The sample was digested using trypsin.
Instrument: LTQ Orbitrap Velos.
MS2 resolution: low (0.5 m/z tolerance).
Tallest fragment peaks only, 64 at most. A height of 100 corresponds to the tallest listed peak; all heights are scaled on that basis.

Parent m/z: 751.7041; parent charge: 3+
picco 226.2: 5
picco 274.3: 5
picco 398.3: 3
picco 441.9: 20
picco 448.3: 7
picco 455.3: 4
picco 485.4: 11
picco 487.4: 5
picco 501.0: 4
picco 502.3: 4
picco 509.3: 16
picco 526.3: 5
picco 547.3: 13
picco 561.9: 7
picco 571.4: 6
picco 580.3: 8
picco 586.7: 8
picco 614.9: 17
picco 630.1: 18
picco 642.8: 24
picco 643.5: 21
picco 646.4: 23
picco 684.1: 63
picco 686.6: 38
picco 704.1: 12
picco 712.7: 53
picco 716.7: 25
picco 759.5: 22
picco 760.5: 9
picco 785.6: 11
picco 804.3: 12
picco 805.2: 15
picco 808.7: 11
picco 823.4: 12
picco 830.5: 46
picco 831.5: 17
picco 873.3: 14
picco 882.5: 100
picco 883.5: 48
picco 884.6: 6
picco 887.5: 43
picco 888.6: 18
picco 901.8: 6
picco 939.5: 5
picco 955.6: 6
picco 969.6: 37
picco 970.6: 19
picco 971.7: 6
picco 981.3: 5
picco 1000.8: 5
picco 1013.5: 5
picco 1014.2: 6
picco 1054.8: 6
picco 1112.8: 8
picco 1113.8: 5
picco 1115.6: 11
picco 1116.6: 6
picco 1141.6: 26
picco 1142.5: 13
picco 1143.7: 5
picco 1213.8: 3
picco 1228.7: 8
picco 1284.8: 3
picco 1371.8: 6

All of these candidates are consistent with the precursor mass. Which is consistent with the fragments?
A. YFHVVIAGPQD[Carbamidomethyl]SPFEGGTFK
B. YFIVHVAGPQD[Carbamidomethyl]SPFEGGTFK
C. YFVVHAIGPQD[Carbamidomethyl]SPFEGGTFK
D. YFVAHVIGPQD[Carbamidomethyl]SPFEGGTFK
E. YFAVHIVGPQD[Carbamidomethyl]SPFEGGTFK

A (YFHVVIAGPQD[Carbamidomethyl]SPFEGGTFK). The b and y ion matches total 28 for A, 23 for B, 24 for C, 22 for D and 22 for E.

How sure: 90%
What each peak is:
m/z 274.3: b_4++
m/z 441.9: y_8++
m/z 448.3: b_3
m/z 485.4: y_9++
m/z 509.3: y_5
m/z 547.3: b_4
m/z 571.4: y_10++
m/z 646.4: b_5
m/z 684.1: y_12++
m/z 686.6: b_12++
m/z 712.7: y_13++
m/z 759.5: b_6
m/z 760.5: b_6 13C
m/z 785.6: y_7
m/z 804.3: y_15++
m/z 808.7: b_14++
m/z 830.5: b_7
m/z 831.5: b_7 13C
m/z 873.3: b_15++
m/z 882.5: y_8
m/z 883.5: y_8 13C
m/z 887.5: b_8
m/z 888.6: b_8 13C
m/z 969.6: y_9
m/z 970.6: y_9 13C
m/z 1112.8: b_10
m/z 1113.8: b_10 13C
m/z 1141.6: y_10
m/z 1142.5: y_10 13C
m/z 1284.8: b_11
m/z 1371.8: b_12